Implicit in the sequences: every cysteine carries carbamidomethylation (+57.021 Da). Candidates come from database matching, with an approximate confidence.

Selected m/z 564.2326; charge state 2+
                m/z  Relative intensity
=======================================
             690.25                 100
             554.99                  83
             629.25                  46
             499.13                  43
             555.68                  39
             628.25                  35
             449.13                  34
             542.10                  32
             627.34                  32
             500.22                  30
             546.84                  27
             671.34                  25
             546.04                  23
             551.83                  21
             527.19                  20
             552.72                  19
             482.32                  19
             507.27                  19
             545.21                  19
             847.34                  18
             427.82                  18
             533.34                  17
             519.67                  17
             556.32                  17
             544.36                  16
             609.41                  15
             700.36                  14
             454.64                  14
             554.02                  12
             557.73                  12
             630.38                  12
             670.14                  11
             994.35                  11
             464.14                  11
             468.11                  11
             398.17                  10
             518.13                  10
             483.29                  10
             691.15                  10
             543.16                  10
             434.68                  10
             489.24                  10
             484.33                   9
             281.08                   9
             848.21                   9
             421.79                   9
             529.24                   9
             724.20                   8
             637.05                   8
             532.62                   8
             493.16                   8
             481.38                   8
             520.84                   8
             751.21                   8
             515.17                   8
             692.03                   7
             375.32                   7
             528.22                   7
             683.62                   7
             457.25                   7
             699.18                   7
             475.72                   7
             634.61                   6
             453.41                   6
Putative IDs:
- AVEEAEAM[+15.9949]FD (0.99)
Modified residues: oxidation on M8
Chemical formula: C47H70N10O20S
Theoretical neutral mass: 1126.4489 Da
Precursor mass error: +1.6 ppm
Matched intensity: 25%
Backbone bonds with an ion: 6 of 9
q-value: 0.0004
Neutral mass: 1126.451 Da
Peak identities:
281.08  y2
499.13  y4
628.25  y5
699.18  y6
629.25  b6
700.36  b7
847.34  b8
994.35  b9
554.99  p-H2O++
630.38  b6 M+1
848.21  b8 M+1

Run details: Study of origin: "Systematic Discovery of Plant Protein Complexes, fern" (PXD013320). The biological material was derived from Ceratopteris richardii. Conditions of this sample: run type: fraction series; material: frond extract; extract: native extract, size exclusion chromatography. Digestion of the proteins employed trypsin. Note that the instrument was Orbitrap Fusion. Expect fragment mass errors of up to 0.5 m/z.